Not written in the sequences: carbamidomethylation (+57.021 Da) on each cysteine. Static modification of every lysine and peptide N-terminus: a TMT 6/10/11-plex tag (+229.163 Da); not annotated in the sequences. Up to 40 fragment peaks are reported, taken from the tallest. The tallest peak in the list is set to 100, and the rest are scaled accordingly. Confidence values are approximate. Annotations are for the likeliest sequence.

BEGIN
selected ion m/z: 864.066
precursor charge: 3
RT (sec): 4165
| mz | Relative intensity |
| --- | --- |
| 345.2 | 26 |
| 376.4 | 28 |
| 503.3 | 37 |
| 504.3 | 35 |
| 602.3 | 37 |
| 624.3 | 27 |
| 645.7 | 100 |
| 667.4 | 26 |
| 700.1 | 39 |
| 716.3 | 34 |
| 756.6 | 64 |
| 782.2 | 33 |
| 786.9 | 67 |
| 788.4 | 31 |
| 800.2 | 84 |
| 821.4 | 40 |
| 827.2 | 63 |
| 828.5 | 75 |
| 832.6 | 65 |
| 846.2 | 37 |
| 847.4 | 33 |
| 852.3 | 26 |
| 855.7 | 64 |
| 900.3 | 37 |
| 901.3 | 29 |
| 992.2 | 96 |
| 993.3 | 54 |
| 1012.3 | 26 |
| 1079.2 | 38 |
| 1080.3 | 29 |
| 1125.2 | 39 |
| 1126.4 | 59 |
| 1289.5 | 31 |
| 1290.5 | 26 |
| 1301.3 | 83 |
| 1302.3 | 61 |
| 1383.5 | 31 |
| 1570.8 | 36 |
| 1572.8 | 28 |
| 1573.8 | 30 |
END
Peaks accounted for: y6 at 624.3, y8 at 782.2, y10 at 992.2, y11 at 1079.2, y13 at 1289.5, y13^2 at 645.7, y16^2 at 855.7, b9 at 1301.3, b11^2 at 756.6, b12^2 at 800.2, a6 at 852.3, y10 isotope at 993.3, y11 isotope at 1080.3, y13 isotope at 1290.5, b9 isotope at 1302.3
Putative peptide: CSDNSSYEEPLSPISASSSTSR, 90%
Mods: only the fixed ones
Formula: C102[13C]4H169N28[15N]O44S
Explained intensity: 45%
Cleavages seen: 6 of 21
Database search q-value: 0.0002
Protein's organism: Homo sapiens
Measured neutral mass: 2589.176 Da

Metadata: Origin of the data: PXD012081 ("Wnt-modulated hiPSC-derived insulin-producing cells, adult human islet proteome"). The biological source of the sample is Homo sapiens. Sample details: run type: fraction series; material: hiPSC-derived pancreatic endocrine cells and adult pancreatic islets (mixed in TMT pool); extract: basic pH reversed-phase peptide fraction. The peptides result from digestion with trypsin. Setup: Orbitrap Fusion, CID. The fragment scans are low resolution (about ±0.5 m/z).